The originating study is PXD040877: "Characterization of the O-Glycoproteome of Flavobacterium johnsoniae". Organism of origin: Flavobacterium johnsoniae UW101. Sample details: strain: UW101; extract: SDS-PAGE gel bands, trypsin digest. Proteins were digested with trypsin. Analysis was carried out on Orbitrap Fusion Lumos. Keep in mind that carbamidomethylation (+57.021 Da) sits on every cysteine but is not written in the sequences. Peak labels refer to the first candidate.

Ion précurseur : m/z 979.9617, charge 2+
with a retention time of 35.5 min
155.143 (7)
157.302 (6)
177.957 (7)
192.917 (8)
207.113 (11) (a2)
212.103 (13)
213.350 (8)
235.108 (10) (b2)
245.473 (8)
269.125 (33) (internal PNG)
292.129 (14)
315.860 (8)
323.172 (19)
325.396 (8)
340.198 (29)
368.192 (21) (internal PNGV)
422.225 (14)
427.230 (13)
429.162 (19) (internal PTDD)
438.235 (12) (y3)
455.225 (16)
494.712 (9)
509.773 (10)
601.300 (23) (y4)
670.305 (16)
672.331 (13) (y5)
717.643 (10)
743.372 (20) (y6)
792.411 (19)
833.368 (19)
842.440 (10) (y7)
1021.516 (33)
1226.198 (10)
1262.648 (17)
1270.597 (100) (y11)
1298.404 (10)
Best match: SFSPNGVPTDDVAAYYQK (good)
Modifications: none
Chemical formula: C88H127N21O30
Calculated mass: 1957.9058 Da
Error: +1.6 ppm
Intensity explained: 45%
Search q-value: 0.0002
Source protein: Predicted NADH:flavin oxidoreductase/NADH oxidase (Fjoh_3385, A5FEG6)
Protein positions: 29-46
Precursor neutral mass: 1957.909 Da
Residues the ladder does not order: S1-F2, S3-V7, P8-D11, Y16-K18